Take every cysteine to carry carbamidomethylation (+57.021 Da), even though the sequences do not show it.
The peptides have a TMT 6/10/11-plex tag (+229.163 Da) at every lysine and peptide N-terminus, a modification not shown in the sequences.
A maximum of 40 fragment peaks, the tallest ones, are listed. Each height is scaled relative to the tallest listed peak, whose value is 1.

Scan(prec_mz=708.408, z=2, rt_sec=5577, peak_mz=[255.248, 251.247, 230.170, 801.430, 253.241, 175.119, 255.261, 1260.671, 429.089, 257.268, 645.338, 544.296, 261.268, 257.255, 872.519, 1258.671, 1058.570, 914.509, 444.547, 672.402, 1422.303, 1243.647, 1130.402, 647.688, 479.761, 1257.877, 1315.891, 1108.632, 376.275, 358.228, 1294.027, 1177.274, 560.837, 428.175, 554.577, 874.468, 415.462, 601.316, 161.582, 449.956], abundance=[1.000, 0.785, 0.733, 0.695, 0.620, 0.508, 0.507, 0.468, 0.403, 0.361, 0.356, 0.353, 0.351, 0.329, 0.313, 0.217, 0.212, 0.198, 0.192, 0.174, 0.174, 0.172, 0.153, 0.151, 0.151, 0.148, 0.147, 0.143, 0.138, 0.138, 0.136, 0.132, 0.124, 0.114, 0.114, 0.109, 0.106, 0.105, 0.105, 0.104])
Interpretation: QAN(+0.98)TVGLVVER
Reliability: 99%
Molecular formula: C58[13C]4H107N16[15N]O20
Calculated mass: 1414.7983 Da
Bonds covered: 7 of 10
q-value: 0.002
Protein match: 3-hydroxyanthranilate 3,4-dioxygenase (HAAO, A0A3Q2D658)
Protein positions: 99-109
Species: Cyprinodon variegatus
Neutral mass: 1414.801 Da
Stretches of unproven order: A2-N3, V8-E10
Matched peaks:
175.119,y1
230.170,tag ion
358.228,b1
544.296,b3
645.338,b4
672.402,y6
801.430,b6
872.519,y8
914.509,b7
1058.570,y10

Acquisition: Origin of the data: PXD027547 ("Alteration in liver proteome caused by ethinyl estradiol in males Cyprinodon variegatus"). The sample derives from Cyprinodon variegatus. Sample details: run type: fraction series; material: liver; sex: male; TMT mix: 5 ethinyl estradiol 100 ng/L pools and 5 solvent control (DMSO) pools; time: 7 days exposure. Enzyme: trypsin. MS used: LTQ Orbitrap Elite.